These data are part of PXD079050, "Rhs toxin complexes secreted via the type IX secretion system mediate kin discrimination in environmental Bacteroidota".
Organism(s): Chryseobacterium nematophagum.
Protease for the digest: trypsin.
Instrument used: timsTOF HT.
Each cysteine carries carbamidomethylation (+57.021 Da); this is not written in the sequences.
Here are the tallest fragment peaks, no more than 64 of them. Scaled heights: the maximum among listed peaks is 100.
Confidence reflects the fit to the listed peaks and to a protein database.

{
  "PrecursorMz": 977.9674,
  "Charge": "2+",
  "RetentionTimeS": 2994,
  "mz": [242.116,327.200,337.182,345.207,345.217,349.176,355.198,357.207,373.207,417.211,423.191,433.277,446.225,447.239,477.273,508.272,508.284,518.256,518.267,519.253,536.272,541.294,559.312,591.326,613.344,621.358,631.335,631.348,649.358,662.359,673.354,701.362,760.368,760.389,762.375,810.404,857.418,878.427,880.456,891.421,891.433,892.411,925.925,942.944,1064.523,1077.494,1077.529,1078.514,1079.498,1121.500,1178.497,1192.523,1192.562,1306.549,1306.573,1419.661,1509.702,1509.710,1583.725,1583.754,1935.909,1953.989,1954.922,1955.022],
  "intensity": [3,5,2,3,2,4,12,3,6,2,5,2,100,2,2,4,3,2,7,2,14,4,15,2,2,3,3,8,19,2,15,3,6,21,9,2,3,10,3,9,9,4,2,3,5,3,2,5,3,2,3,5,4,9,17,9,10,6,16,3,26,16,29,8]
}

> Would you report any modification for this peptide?
Yes - deamidation on N8.

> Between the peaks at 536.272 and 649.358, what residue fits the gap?
Measured gap 113.086 versus residue mass 113.084: a match to leucine or isoleucine (L/I).

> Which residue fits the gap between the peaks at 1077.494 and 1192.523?
Gap of 115.029 observed, consistent with residue mass 115.027 for asparagine (N) with deamidation.

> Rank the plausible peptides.
ATSIYLNN[Deamidated]WMSNIPDSK (0.95)

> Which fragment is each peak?
b3-H2O = 242.116, a4 = 345.217, y3 = 349.176, b4-H2O = 355.198, b4 = 373.207, y4 = 446.225, int SIYL = 477.273, b5-H2O = 518.256, b5 = 536.272, y5-H2O = 541.294, y5 = 559.312, a6 = 621.358, b6-H2O = 631.348, b6 = 649.358, y6 = 673.354, y7 = 760.389, b8 = 878.427, y8 = 891.421, b9 = 1064.523, y9 = 1077.494, b10-NH3 = 1178.497, y10 = 1192.523, y11 = 1306.573, y12 = 1419.661, b13 = 1509.702, parent = 1954.922

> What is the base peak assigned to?
The peak at m/z 446.225 is assigned to y4, which represents the last 4 residues (PDSK), charge 1+.

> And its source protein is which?
1-phosphatidylinositol phosphodiesterase (D1632_04085, A0A3M7LGE2), residues 43 to 59.

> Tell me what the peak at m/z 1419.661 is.
m/z 1419.661 is identified as y12, representing the last 12 residues (LNNWMSNIPDSK), charge 1+.

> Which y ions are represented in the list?
y3, y4, y5, y6, y7, y8, y9, y10, y11 and y12.